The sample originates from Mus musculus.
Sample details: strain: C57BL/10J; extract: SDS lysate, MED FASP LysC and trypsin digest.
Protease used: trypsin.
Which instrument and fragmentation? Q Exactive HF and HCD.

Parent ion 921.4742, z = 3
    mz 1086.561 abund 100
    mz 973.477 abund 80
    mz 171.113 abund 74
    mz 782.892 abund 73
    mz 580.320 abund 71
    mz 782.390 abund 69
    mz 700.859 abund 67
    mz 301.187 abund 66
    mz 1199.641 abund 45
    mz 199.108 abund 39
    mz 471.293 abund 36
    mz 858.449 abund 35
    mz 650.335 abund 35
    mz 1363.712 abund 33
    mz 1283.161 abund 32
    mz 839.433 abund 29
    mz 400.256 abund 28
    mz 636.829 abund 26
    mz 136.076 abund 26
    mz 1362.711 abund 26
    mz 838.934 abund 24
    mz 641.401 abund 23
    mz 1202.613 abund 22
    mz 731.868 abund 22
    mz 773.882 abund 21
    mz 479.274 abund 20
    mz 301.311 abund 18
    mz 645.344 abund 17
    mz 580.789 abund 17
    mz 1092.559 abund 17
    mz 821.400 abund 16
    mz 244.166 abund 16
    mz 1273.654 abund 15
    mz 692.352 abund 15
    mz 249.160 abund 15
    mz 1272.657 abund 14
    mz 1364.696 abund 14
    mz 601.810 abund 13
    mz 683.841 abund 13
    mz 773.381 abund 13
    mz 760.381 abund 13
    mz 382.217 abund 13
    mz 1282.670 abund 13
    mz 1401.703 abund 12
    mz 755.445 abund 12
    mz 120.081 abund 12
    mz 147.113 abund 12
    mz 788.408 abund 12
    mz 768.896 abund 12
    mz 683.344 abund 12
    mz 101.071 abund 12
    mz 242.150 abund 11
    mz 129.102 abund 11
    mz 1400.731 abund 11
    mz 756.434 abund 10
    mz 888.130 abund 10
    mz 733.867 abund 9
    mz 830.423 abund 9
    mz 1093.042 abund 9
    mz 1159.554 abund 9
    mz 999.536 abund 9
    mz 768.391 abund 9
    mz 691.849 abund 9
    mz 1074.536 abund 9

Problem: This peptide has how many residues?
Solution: The peptide has 26 residues.

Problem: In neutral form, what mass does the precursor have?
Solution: A neutral mass of 2761.401 Da follows from (m/z − 1.00728) × 3.

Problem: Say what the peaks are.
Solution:
imm Q: 101.071
y1-H2O+: 129.102
imm Y: 136.076
y1+: 147.113
a2+: 171.113
b2+: 199.108
LQ internal: 242.150
y2+: 244.166
y3+: 301.187
PQR internal: 382.217
y4+: 400.256
y5+: 471.293
PPQR internal: 479.274
b5+: 580.320
b12++: 636.829
y7+: 641.401
b13-H2O++: 691.849
b13-NH3++: 692.352
b13++: 700.859
y8+: 755.445
b14-H2O++: 773.381
b14-NH3++: 773.882
b14++: 782.390
b14++ iso1: 782.892
b15-NH3++: 830.423
b15++: 838.934
b15++ iso1: 839.433
y9+: 858.449
y10+: 973.477
b9+: 999.536
y11+: 1086.561
y12+: 1199.641
b12+: 1272.657
y24-H2O++: 1273.654
y24++: 1282.670
y24++ iso1: 1283.161
y13+: 1362.711
y13+ iso1: 1363.712

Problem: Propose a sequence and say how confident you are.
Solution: {"TPPQRPPPQGCLQYILDCNGIAVGPK": "99%"}